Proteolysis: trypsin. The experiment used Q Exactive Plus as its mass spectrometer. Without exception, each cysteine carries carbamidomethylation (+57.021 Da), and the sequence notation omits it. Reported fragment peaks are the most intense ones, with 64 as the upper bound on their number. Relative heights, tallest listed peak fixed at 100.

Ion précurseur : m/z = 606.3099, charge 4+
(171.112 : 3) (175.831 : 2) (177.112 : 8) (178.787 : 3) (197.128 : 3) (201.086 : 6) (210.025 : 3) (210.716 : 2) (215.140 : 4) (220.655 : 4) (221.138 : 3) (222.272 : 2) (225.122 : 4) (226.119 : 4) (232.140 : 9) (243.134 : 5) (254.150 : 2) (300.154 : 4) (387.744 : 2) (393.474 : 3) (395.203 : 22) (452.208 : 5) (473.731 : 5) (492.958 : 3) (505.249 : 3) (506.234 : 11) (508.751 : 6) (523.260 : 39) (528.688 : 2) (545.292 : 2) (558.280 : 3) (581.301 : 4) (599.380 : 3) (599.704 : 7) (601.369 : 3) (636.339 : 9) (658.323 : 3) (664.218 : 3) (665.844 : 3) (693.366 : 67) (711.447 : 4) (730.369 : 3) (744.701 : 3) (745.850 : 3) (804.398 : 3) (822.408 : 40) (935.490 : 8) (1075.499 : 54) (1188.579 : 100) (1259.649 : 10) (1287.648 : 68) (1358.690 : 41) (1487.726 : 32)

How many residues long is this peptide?
Its length is 22 residues.

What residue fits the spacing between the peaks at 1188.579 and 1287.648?
The peaks are 99.069 apart, matching valine (V) with residue mass 99.068.

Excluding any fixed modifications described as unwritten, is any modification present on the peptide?
Yes; oxidation on M8.

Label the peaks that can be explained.
232.140: y2 +GR
395.203: y3 +Y
523.260: y4 +Q
636.339: y5 +I
693.366: y6 +G
822.408: y7 +E
935.490: y8 +L
473.731: b9^2+
1075.499: b10 +E
1188.579: b11 +L
1287.648: b12 +V
1358.690: b13 +A
1487.726: b14 +E
505.249: y4-H2O
506.234: y4-NH3
804.398: y7-H2O
730.369: y13-NH3^2+
1259.649: a12
171.112: internal VA
201.086: internal AE
215.140: internal EL-CO
225.122: internal EL-H2O
243.134: internal EL
300.154: internal VAE

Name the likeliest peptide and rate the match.
TAPHGHVM(ox)VELVAELEGIQYGR - very high

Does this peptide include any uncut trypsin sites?
No.

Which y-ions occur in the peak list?
y2, y3, y4, y5, y6, y7 and y8.

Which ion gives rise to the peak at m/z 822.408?
That's y7 at m/z 822.408, in other words the last 7 residues (EGIQYGR), charge 1+.

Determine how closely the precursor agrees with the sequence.
Compared with the calculated m/z (606.3100), the error amounts to -0.2 ppm.